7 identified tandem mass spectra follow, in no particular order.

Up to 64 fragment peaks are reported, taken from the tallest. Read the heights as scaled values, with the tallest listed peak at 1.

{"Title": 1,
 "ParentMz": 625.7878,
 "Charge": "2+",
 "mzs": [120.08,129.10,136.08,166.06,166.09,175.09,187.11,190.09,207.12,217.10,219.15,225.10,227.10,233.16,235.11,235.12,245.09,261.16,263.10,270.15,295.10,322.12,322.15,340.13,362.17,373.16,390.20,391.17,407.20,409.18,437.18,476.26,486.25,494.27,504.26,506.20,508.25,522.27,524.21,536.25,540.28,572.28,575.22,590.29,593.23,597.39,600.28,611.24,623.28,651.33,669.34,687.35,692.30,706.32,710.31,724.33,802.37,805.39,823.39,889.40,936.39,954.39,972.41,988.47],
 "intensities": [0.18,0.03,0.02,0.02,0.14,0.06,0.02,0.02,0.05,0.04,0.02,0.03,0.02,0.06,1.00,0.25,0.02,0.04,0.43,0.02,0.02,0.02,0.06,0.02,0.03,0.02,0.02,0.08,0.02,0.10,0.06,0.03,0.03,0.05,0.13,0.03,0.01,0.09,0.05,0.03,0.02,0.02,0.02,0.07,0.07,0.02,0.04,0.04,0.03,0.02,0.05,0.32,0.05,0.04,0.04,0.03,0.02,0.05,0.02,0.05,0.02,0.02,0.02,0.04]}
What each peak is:
- a2, 235.11
- b2, 263.10
- y6, 687.35
- internal PH, 235.12
- imm(F), 120.08
- y1, 166.09
- internal PHSS, 409.18
- internal PHSSI, 522.27
- y5, 590.29
- internal PHS, 322.15
- internal SDPH, 437.18
- y6-H2O, 669.34
- y8, 889.40
- internal PH-CO, 207.12
- y2-H2O, 261.16
- y9, 988.47
- b3, 362.17
- internal HS, 225.10
- y5-H2O, 572.28
- y7, 802.37
- b9-H2O, 954.39
- b9, 972.41
- b2-H2O, 245.09
- internal VS, 187.11
Best hit: DFVSDPHSSIF [99%]
Modifications: none | Mass error: -0.4 ppm | Bonds covered: 7 of 10

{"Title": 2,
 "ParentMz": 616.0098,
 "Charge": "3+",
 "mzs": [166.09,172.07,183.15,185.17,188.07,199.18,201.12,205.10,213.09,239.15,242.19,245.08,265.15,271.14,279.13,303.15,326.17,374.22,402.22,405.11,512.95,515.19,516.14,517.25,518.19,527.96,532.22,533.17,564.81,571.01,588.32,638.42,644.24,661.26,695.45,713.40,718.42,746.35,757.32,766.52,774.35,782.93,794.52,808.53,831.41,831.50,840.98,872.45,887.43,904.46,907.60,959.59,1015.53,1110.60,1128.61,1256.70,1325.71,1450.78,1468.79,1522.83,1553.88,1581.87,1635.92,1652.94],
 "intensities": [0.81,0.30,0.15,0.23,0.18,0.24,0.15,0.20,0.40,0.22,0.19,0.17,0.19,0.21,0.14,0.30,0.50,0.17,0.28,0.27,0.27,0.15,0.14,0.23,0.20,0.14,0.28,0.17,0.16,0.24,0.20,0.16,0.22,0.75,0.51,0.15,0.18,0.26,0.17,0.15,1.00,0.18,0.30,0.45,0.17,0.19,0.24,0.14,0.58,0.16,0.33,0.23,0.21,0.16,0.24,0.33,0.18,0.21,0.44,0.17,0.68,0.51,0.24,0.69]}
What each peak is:
- b6, 774.35
- y1, 166.09
- b5, 661.26
- a13, 1553.88
- b7, 887.43
- b13, 1581.87
- internal PDL, 326.17
- b12, 1468.79
- internal PD, 213.09
- b10, 1256.70
- b4, 532.22
- internal C(+57.02)DE, 405.11
- a6, 746.35
- b14^2, 840.98
- b9, 1128.61
- y8, 959.59
- b5-NH3, 644.24
- b2-H2O, 239.15
- b12-H2O, 1450.78
- b8, 1015.53
- internal C(+57.02)DEI, 518.19
- y2, 265.15
- internal IK, 242.19
- y7, 831.50
- y6, 718.42
- b13-NH3^2, 782.93
- b6-NH3, 757.32
- internal QC(+57.02)DE, 533.17
- internal DE, 245.08
- b9^2, 564.81
- b9-H2O, 1110.60
- b4-NH3, 515.19
Best hit: KQC(+57.02)DEIIKLKPDLVF [99%]
Modifications: carbamidomethylation on C3 | Mass error: +0.3 ppm | Bonds covered: 10 of 14

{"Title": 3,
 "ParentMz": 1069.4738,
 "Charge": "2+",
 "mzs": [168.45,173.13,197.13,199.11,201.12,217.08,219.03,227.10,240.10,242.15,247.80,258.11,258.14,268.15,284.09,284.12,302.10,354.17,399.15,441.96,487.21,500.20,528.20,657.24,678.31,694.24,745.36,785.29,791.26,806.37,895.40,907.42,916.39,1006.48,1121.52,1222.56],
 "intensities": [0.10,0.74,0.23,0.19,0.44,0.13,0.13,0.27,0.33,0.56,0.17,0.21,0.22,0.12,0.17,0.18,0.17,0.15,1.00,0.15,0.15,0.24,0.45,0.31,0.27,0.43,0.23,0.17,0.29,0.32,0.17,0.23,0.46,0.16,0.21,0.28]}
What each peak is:
- internal PEGD, 399.15
- a2, 173.13
- y2-H2O, 242.15
- y8, 916.39
- internal PEGDE, 528.20
- b2, 201.12
- internal PEGDEE, 657.24
- b12, 1222.56
- b9, 907.42
- b3, 258.14
- b11, 1121.52
- internal PEG, 284.12
- internal ADD, 302.10
- b10, 1006.48
Best hit: TVGADDKGYVDTPEGDEEQL [90%]
Modifications: none | Mass error: -0.2 ppm | Bonds covered: 6 of 19

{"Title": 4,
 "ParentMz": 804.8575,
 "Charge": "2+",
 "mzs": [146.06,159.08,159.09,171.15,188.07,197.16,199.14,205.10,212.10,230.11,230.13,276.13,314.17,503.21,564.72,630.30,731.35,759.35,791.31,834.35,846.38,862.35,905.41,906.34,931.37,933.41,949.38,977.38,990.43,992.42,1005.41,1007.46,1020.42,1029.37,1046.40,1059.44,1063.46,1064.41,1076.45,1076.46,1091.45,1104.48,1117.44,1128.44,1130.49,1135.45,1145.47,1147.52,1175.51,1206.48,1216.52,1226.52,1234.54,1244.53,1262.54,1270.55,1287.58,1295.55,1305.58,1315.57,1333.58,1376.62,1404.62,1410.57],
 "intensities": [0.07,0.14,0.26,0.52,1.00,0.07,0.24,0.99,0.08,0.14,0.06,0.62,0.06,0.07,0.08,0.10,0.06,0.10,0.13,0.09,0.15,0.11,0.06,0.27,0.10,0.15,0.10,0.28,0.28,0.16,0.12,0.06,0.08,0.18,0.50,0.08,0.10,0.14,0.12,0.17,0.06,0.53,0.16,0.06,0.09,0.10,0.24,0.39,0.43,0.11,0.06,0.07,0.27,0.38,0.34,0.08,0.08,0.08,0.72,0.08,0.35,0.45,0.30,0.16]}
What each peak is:
- y1, 205.10
- a13, 1305.58
- y2, 276.13
- b10, 1104.48
- a2, 171.15
- a14, 1376.62
- b11, 1175.51
- a11, 1147.52
- b12-H2O, 1244.53
- b13, 1333.58
- b12, 1262.54
- b14, 1404.62
- b9, 990.43
- a12, 1234.54
- imm(W), 159.09
- b2, 199.14
- y13, 1410.57
- b8, 933.41
- b7, 846.38
- internal AS, 159.08
- internal ASA, 230.11
- b5, 630.30
- b6, 759.35
- internal ASA-H2O, 212.10
- b13-H2O, 1315.57
- y12, 1295.55
- a8, 905.41
- b3, 314.17
- a6, 731.35
Best hit: VVDC(+57.02)RESSGNASAAW [99%]
Modifications: carbamidomethylation on C4 | Mass error: +0.4 ppm | Bonds covered: 12 of 14

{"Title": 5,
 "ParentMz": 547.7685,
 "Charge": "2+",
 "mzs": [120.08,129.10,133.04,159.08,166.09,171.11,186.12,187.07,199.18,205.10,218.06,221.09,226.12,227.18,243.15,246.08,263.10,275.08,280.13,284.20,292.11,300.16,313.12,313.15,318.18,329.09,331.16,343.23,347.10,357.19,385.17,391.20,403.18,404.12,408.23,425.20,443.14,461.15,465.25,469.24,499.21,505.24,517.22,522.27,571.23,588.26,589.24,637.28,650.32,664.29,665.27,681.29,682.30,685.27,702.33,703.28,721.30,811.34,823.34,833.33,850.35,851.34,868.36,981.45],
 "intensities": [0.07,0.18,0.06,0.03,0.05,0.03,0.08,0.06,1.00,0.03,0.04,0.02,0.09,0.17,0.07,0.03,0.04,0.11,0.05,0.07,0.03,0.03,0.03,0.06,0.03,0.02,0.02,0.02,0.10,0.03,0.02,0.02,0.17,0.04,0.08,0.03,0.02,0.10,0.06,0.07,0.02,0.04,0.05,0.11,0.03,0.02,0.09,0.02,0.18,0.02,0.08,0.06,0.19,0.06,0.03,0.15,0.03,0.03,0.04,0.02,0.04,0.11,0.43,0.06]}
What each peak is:
- a2, 199.18
- y8, 868.36
- y6, 682.30
- b2, 227.18
- internal C(+57.02)GGK, 403.18
- y8-NH3, 851.34
- y5, 522.27
- internal C(+57.02)GG, 275.08
- internal GEC(+57.02), 347.10
- y3, 408.23
- y6-NH3, 665.27
- internal GK, 186.12
- b3, 284.20
- internal KN, 243.15
- imm(F), 120.08
- y9, 981.45
- internal GE, 187.07
- imm(C(cam)), 133.04
- y4, 465.25
- y1, 166.09
- y2, 280.13
- y5-NH3, 505.24
- internal GEC(+57.02)G, 404.12
- y2-NH3, 263.10
- y8-H2O, 850.35
- internal C(+57.02)G, 218.06
- internal GGKN, 357.19
- y7, 811.34
- internal GE-CO, 159.08
- internal IGE, 300.16
- internal IG, 171.11
- internal GEC(+57.02)-H2O, 329.09
- y3-NH3, 391.20
Best hit: LIGEC(+57.02)GGKNF [99%]
Modifications: carbamidomethylation on C5 | Mass error: -0.2 ppm | Bonds covered: 9 of 9

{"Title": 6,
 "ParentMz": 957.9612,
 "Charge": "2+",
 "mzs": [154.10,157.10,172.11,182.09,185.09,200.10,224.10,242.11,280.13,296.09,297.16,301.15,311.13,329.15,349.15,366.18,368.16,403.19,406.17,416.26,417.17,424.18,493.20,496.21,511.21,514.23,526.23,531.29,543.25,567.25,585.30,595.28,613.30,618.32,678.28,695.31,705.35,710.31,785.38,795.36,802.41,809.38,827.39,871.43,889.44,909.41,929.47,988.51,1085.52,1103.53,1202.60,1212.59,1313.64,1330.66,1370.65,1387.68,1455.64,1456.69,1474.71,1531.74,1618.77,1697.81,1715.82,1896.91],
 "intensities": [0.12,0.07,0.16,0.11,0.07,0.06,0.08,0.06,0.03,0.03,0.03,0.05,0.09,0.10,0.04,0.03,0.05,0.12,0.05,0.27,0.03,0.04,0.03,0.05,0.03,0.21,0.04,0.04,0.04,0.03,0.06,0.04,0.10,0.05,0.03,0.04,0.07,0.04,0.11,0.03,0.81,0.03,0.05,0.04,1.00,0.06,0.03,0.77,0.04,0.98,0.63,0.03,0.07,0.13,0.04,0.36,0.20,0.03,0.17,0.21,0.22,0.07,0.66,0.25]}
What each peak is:
- y8, 889.44
- y10, 1103.53
- y7, 802.41
- y9, 988.51
- y17, 1715.82
- y11, 1202.60
- y13, 1387.68
- y3, 416.26
- y16, 1618.77
- internal PSGSGQ, 514.23
- y15, 1531.74
- y14, 1474.71
- a2, 172.11
- y12, 1330.66
- b2-H2O, 182.09
- y7-NH3, 785.38
- internal PSGS, 329.15
- internal PSG-H2O, 224.10
- y17-H2O, 1697.81
- y6, 705.35
- internal PS, 185.09
- internal PS-CO, 157.10
- y12-NH3, 1313.64
- internal PSG, 242.11
- b10-H2O, 909.41
- b2, 200.10
- y5, 618.32
- y8-H2O, 871.43
- y4, 531.29
- b5-NH3, 424.18
- y10-H2O, 1085.52
- y13-NH3, 1370.65
- internal PSSDR, 543.25
- b8-H2O, 695.31
- b7-H2O, 567.25
- y14-H2O, 1456.69
- b6-NH3, 511.21
- b4-H2O, 366.18
- b9-NH3, 795.36
- b3-NH3, 280.13
- b3, 297.16
Best hit: QAPSGSGQVDVSPSSDRLQ [99%]
Modifications: none | Mass error: -0.0 ppm | Bonds covered: 15 of 18

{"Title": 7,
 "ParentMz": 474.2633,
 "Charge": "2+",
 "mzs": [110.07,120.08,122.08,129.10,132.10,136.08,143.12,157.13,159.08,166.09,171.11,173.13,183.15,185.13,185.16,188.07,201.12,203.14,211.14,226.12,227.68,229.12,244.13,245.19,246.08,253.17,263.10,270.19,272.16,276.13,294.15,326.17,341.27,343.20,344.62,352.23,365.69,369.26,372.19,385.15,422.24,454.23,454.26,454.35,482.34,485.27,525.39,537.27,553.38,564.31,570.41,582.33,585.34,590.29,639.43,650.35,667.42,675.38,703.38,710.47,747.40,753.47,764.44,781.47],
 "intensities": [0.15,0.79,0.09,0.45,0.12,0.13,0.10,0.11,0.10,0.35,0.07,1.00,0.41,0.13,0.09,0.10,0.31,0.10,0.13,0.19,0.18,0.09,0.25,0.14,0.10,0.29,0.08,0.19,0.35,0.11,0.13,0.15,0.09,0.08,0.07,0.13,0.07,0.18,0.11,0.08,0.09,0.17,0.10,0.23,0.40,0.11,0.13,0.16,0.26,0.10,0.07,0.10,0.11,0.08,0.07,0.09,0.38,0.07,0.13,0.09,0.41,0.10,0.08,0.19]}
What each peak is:
- a2, 173.13
- imm(F), 120.08
- y6, 747.40
- y1, 166.09
- b2, 201.12
- y4, 537.27
- internal PID, 326.17
- y2, 294.15
- y2-H2O, 276.13
- internal IDKQ, 485.27
- internal DKQ, 372.19
- internal PIDKQ, 582.33
- internal PIDK, 454.26
- y5, 650.35
- y3, 422.24
- y6-NH3^2, 365.69
Best hit: SLPIDKQF [99%]
Modifications: none | Mass error: -0.4 ppm | Bonds covered: 6 of 7

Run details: The sample was obtained from Caenorhabditis elegans. Proteins were proteolysed with chymotrypsin.